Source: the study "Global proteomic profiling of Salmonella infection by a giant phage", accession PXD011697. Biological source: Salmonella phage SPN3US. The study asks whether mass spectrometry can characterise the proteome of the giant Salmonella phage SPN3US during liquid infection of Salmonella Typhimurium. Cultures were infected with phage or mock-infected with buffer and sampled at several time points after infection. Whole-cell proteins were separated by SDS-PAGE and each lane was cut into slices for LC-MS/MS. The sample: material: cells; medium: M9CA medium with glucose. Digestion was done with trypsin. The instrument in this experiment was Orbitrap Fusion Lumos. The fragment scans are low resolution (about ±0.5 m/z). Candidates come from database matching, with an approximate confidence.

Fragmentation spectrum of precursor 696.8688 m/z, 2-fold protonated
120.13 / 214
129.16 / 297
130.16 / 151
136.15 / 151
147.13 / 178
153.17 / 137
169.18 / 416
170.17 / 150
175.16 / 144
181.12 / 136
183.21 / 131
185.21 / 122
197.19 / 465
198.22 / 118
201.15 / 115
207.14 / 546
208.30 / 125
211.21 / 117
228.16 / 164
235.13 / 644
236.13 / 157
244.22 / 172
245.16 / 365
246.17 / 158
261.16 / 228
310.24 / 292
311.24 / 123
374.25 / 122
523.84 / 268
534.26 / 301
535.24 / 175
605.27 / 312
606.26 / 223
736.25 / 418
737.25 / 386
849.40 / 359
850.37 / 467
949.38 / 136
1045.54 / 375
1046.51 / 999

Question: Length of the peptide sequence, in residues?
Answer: 14 residues long.

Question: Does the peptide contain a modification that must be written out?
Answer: No.

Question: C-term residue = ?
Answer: Arginine, symbol R.

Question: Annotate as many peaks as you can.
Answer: 175.16 (y_1), 534.26 (y_6), 605.27 (y_7), 736.25 (y_8), 849.40 (y_9), 1045.54 (y_11), 235.13 (b_2), 244.22 (y_2-H2O), 245.16 (y_2-NH3), 207.14 (a_2), 120.13 (imm. F)

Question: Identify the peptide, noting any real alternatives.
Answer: {"SFLPVIMAGGTGSR": "99%"}

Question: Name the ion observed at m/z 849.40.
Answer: The ion observed at m/z 849.40 is y_9. It represents the last 9 residues (IMAGGTGSR), charge 1+.

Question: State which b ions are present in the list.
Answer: b2.